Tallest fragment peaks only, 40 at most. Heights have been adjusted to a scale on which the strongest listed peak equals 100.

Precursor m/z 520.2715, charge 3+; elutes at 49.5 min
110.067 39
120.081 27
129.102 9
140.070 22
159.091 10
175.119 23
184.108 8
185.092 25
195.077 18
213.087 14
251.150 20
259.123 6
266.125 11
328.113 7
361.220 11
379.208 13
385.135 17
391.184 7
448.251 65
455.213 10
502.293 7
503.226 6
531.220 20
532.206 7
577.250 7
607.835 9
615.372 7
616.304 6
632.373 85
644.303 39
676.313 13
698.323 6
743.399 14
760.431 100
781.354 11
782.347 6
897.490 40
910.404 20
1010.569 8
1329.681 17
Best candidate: QTDGFLHQLASSVR
Est. probability: 99%
Error: +1.7 ppm | Explained intensity: 75% | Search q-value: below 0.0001 | Protein: SNF2 protein (SMACR_05323, A0A8S8ZZ32) | Residues: 468-481 | Residues the ladder does not order: Q1-T2, G4-F5, L9-A10, S12-V13
Peaks accounted for: 175.119 y1; 361.220 y3; 448.251 y4; 632.373 y6; 760.431 y7; 897.490 y8; 1010.569 y9; 607.835 y11^2+; 1329.681 y12; 743.399 y7-17; 213.087 b2-17; 328.113 b3-17; 385.135 b4-17; 531.220 b5-18; 532.206 b5-17; 644.303 b6-18; 782.347 b7-17; 391.184 b7-18^2+; 910.404 b8-17; 455.213 b8-18^2+; 251.150 LH internal; 266.125 HQ internal; 379.208 LHQ internal; 120.081 imm. F

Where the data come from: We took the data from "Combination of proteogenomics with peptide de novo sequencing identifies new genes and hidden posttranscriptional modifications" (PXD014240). The sample comes from Sordaria macrospora. The protease used was trypsin.